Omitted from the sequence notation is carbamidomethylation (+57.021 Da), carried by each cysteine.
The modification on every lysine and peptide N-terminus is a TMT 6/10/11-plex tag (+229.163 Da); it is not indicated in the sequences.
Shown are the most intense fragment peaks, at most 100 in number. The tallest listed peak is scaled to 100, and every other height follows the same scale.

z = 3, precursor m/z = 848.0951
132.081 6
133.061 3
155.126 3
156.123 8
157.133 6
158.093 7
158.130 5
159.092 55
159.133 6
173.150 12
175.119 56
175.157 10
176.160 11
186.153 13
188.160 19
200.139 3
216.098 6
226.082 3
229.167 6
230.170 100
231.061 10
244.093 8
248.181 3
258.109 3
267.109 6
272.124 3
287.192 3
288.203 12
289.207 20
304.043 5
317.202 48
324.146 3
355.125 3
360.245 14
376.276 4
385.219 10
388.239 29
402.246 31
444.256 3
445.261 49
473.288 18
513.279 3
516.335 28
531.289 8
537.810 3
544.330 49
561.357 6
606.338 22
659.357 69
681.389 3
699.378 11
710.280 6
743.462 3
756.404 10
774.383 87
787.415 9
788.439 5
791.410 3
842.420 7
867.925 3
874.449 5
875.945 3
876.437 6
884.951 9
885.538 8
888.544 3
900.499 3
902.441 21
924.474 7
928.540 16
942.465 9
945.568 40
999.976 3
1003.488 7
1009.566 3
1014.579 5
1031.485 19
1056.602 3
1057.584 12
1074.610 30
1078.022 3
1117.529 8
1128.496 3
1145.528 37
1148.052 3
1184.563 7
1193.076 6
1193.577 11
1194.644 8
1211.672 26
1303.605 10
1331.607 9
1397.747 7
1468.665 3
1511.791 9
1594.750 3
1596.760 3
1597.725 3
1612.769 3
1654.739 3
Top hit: SAGVDDQENWHEGKENIR (confidence 0.99)
Elemental formula: C102[13C]8H170N30[15N]2O37; Source protein: Cytosol aminopeptidase (Lap3, Q9CPY7); Residues: 105-122; Species: Mus musculus; Precursor neutral mass: 2541.263 Da; Residues the ladder does not order: none
Matched peaks: y1 (175.12), y2 (288.20), y3 (402.25), y4 (531.29), y5 (888.54), y6 (945.57), y6++ (473.29), y7 (1074.61), y7++ (537.81), y8 (1211.67), y8++ (606.34), y9 (1397.75), y9++ (699.38), y10 (1511.79), y10++ (756.40), y12++ (884.95), y13++ (942.47), y14++ (999.98), y16++ (1078.02), b1 (317.20), b2 (388.24), b3 (445.26), b4 (544.33), b5 (659.36), b6 (774.38), b7 (902.44), b8 (1031.49), b9 (1145.53), b10 (1331.61), b11 (1468.67), b13 (1654.74), y1-NH3 (158.09), y3-NH3 (385.22), y4-H2O (513.28), y6-NH3 (928.54), y7-H2O (1056.60), y7-NH3 (1057.58), y8-NH3 (1194.64), y12-H2O++ (875.95), y12-NH3++ (876.44), b9-NH3 (1128.50), a1 (289.21), a2 (360.25), a4 (516.34), a7 (874.45), a8 (1003.49), a9 (1117.53), a10 (1303.61), precursor-NH3+++ (842.42), internal DQ-CO (216.10), internal DD (231.06), internal DQ (244.09), internal QE (258.11), internal HE (267.11), internal GVD (272.12), internal WH (324.15), internal HEGK (681.39), imm(W) (159.09), intact tag (230.17)

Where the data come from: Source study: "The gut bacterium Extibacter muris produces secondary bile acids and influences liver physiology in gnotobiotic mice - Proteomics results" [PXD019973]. The specimen is from Mus musculus. Proteolysis was carried out with trypsin. Spectra from Q Exactive HF.